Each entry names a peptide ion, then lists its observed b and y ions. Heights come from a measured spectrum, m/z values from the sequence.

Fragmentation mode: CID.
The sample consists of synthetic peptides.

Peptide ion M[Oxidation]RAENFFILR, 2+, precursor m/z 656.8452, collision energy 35
288.203 / 31 y2
304.144 / 20 b2
348.216 / 3 y5 2+
375.181 / 9 b3
383.171 / 9 b6 2+
401.287 / 42 y3
456.705 / 21 b7 2+
504.223 / 41 b4
505.277 / 17 y8 2+
513.247 / 19 b8 2+
548.355 / 62 y4
583.327 / 38 y9 2+
618.266 / 22 b5
695.424 / 28 y5
765.335 / 17 b6
809.467 / 80 y6
912.403 / 26 b7
938.509 / 23 y7
1009.547 / 100 y8
1025.487 / 52 b8
1138.571 / 91 b9
1165.648 / 2 y9

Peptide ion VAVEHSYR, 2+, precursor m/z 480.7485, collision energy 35
171.113 / 12 b2
175.119 / 2 y1
270.181 / 7 b3
281.640 / 17 y4 2+
312.161 / 1 b6 2+
338.182 / 6 y2
346.162 / 7 y5 2+
393.693 / 1 b7 2+
395.696 / 100 y6 2+
399.224 / 5 b4
425.214 / 23 y3
431.214 / 67 y7 2+
536.283 / 8 b5
562.273 / 51 y4
623.315 / 3 b6
691.316 / 48 y5
786.378 / 2 b7
790.384 / 34 y6
861.421 / 5 y7

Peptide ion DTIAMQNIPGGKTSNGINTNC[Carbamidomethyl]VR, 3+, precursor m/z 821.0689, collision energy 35
274.187 / 1 y2
274.634 / 1 y4 2+
330.166 / 2 b3
382.179 / 1 y6 2+
401.203 / 3 b4
434.218 / 1 y3
438.721 / 1 y7 2+
467.232 / 1 y8 2+
524.254 / 1 y9 2+
532.244 / 3 b5
548.261 / 2 y4
567.770 / 1 y10 2+
613.814 / 1 b12 2+
618.294 / 1 y11 2+
649.309 / 3 y5
660.302 / 3 b6
664.337 / 1 b13 2+
682.341 / 2 y12 2+
707.853 / 2 b14 2+
739.362 / 4 y14 2+
763.352 / 11 y6
774.345 / 6 b7
787.889 / 100 y15 2+
793.386 / 11 b16 2+
844.431 / 9 y16 2+
849.928 / 2 b17 2+
876.436 / 2 y7
887.429 / 23 b8
901.452 / 16 y17 2+
906.949 / 1 b18 2+
933.457 / 4 y8
957.473 / 6 b19 2+
965.482 / 16 y18 2+
1014.494 / 1 b20 2+
1031.002 / 15 y19 2+
1041.503 / 1 b10
1047.500 / 3 y9
1066.520 / 15 y20 2+
1094.510 / 1 b21 2+
1098.525 / 1 b11
1123.062 / 1 y21 2+
1134.532 / 1 y10
1144.044 / 1 b22 2+
1173.586 / 1 y22 2+
1226.620 / 1 b12
1235.580 / 1 y11
1327.667 / 1 b13
1414.699 / 1 b14
1420.696 / 1 y13
1698.848 / 1 b17

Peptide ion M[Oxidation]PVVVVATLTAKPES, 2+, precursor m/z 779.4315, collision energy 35
235.092 / 1 y2
245.095 / 2 b2
332.145 / 31 y3
344.164 / 5 b3
373.208 / 2 y7 2+
443.232 / 8 b4
459.251 / 1 y9 2+
460.240 / 12 y4
531.277 / 13 y5
542.301 / 8 b5
558.319 / 3 y11 2+
632.325 / 15 y6
641.369 / 11 b6
657.387 / 4 y13 2+
662.389 / 5 b13 2+
705.914 / 5 y14 2+
712.406 / 24 b7
726.910 / 100 b14 2+
745.409 / 7 y7
813.454 / 4 b8
846.457 / 14 y8
917.494 / 18 y9
926.538 / 7 b9
1016.562 / 14 y10
1027.586 / 6 b10
1098.623 / 11 b11
1115.631 / 17 y11
1214.699 / 10 y12
1226.718 / 28 b12
1313.767 / 2 y13
1323.771 / 1 b13
1410.820 / 1 y14

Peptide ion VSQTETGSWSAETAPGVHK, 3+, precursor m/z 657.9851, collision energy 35
187.108 / 2 b2
192.124 / 1 y3 2+
269.161 / 1 y5 2+
284.172 / 2 y2
304.679 / 2 y6 2+
315.166 / 2 b3
355.203 / 2 y7 2+
383.240 / 1 y3
416.214 / 4 b4
419.725 / 2 y8 2+
440.262 / 2 y4
455.243 / 4 y9 2+
498.759 / 6 y10 2+
537.314 / 23 y5
545.257 / 14 b5
591.799 / 4 y11 2+
608.352 / 9 y6
635.315 / 13 y12 2+
646.304 / 42 b6
663.826 / 5 y13 2+
703.326 / 1 b7
709.399 / 13 y7
714.349 / 72 y14 2+
778.871 / 36 y15 2+
790.358 / 2 b8
829.394 / 100 y16 2+
838.442 / 7 y8
893.424 / 44 y17 2+
909.479 / 3 y9
913.421 / 3 b18 2+
936.940 / 33 y18 2+
976.437 / 3 b9
996.511 / 2 y10
1063.469 / 3 b10
1134.506 / 1 b11
1435.634 / 1 b14
1556.734 / 1 y15

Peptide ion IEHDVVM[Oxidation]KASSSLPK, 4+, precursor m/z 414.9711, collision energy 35
122.586 / 1 y2 2+
147.113 / 5 y1
179.128 / 1 y3 2+
190.600 / 1 b3 2+
222.644 / 1 y4 2+
243.134 / 3 b2
244.166 / 30 y2
248.114 / 13 b4 2+
266.160 / 1 y5 2+
273.164 / 1 y8 3+
297.648 / 10 b5 2+
322.176 / 3 y9 3+
323.501 / 3 b8 3+
345.195 / 2 y7 2+
347.180 / 14 b9 3+
347.182 / 14 b6 2+
355.199 / 12 y10 3+
357.250 / 11 y3
376.190 / 6 b10 3+
380.193 / 10 b3
388.222 / 8 y11 3+
405.201 / 3 b11 3+
409.243 / 4 y8 2+
420.700 / 1 b7 2+
426.564 / 1 y12 3+
434.212 / 3 b12 3+
444.282 / 13 y4
472.250 / 13 y13 3+
482.760 / 74 y9 2+
484.747 / 5 b8 2+
495.220 / 21 b4
504.257 / 2 b14 3+
515.264 / 100 y14 3+
531.314 / 9 y5
532.294 / 76 y10 2+
563.782 / 6 b10 2+
581.829 / 17 y11 2+
594.288 / 18 b5
607.298 / 4 b11 2+
618.346 / 12 y6
639.342 / 6 y12 2+
650.814 / 23 b12 2+
689.383 / 7 y7
693.357 / 5 b6
707.356 / 3 b13 2+
707.872 / 3 y13 2+
755.882 / 1 b14 2+
772.393 / 1 y14 2+
817.478 / 1 y8
840.392 / 3 b7
968.487 / 1 b8
1039.524 / 1 b9
1126.556 / 1 b10
1213.588 / 1 b11